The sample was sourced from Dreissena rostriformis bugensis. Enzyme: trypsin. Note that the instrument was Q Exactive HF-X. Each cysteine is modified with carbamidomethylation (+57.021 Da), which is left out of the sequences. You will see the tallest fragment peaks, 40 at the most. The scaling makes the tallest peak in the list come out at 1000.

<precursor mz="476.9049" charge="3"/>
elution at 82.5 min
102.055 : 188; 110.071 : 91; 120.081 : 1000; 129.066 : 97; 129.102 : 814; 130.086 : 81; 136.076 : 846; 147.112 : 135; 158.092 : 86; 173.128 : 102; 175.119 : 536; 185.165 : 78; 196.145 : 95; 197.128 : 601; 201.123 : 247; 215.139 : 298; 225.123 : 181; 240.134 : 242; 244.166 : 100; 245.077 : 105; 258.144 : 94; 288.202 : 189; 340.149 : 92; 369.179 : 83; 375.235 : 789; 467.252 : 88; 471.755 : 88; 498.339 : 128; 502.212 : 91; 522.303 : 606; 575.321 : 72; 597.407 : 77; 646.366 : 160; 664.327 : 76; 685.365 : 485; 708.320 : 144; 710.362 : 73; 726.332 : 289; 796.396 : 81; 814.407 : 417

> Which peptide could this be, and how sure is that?
ELDEKEYFSLR (near certain, 99%)

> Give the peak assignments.
102.055 -> a1, 120.081 -> imm F, 136.076 -> imm Y, 158.092 -> y1-NH3, 173.128 -> internal-SL-CO, 175.119 -> y1, 201.123 -> internal-SL, 215.139 -> a2, 225.123 -> b2-H2O, 240.134 -> internal-EK-H2O, 245.077 -> internal-DE, 258.144 -> internal-EK, 288.202 -> y2, 340.149 -> b3-H2O, 375.235 -> y3, 471.755 -> y7^2, 502.212 -> internal-DEKE, 522.303 -> y4, 685.365 -> y5, 726.332 -> b6-H2O, 796.396 -> y6-H2O, 814.407 -> y6

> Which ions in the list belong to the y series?
y1, y2, y3, y4, y5, y6 and y7.

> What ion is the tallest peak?
m/z 120.081 = imm F; the immonium ion of phenylalanine.